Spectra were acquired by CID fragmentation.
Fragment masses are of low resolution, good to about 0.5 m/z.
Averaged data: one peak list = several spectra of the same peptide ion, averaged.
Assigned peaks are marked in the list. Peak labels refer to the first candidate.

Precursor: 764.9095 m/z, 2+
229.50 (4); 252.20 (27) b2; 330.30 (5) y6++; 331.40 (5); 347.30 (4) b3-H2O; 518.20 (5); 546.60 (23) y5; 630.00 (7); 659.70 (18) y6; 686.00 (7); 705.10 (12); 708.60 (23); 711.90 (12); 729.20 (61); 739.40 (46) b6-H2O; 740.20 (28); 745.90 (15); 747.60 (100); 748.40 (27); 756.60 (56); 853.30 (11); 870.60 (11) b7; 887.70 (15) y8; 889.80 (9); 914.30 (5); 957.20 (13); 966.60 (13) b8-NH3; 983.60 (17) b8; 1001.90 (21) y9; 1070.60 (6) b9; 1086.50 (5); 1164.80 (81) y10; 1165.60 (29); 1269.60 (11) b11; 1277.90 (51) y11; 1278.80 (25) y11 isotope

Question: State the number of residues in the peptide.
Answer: Length: 13 residues.

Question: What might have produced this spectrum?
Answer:
* NHLYNDLISAQIK [confident]

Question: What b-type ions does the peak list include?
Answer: b2, b7, b8, b9 and b11.

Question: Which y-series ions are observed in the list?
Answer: y5, y6, y8, y9, y10 and y11.